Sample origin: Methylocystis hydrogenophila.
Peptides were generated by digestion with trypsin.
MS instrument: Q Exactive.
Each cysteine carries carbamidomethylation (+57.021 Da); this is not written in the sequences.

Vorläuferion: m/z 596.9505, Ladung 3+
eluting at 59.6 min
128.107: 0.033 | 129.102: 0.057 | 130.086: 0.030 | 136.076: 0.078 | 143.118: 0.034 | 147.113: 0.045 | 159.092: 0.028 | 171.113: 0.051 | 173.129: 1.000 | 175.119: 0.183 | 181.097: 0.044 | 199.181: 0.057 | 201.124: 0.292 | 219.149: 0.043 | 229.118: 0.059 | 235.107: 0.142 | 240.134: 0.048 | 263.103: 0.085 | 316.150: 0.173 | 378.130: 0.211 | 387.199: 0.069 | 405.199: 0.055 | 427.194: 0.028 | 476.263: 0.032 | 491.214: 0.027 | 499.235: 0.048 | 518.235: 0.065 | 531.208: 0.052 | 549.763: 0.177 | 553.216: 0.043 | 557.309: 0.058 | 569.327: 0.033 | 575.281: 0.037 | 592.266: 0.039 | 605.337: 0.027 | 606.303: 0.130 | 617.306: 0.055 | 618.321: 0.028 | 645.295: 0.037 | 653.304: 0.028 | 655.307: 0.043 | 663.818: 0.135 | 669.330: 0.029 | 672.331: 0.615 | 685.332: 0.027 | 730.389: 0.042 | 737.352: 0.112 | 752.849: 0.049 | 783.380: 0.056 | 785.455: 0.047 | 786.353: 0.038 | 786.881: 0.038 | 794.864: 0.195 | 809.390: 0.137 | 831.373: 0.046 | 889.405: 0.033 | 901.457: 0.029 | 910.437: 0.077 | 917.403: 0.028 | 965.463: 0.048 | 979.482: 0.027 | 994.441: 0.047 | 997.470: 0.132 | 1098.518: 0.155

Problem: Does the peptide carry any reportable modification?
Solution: No, nothing to report.

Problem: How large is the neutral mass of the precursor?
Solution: Multiplying (m/z − 1.00728) by 3 gives a neutral mass of 1787.830 Da.

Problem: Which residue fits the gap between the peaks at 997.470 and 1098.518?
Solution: The gap amounts to 101.048; the matching residue is threonine (T) at residue mass 101.048.

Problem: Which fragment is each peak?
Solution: y1 +R (175.119); y3 +PD (387.199); y5 +ST (575.281); y6 +P (672.331); y7 +H (809.390); y7(2+) (405.199); y8 +T (910.437); y9 +S (997.470); y9(2+) (499.235); y10 +T (1098.518); y10(2+) (549.763); y11(2+) +I (606.303); y12(2+) +D (663.818); y13(2+) +F (737.352); y14(2+) +D (794.864); b2 +SL (201.124); b3 +D (316.150); y6-NH3 (655.307); y14-NH3(2+) (786.353); a2 (173.129); internal LD (229.118); internal DF-CO (235.107); internal DF (263.103); internal DFD (378.130); internal TSTH (427.194); internal LDFD (491.214)

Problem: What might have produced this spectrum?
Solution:
  SLDFDITSTHPSTPDR: firm

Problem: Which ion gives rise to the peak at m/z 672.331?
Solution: The signal at m/z 672.331 corresponds to y6, namely the last 6 residues (PSTPDR), charge 1+.

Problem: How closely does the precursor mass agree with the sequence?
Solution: m/z (calc) = 596.9515; error = -1.6 ppm.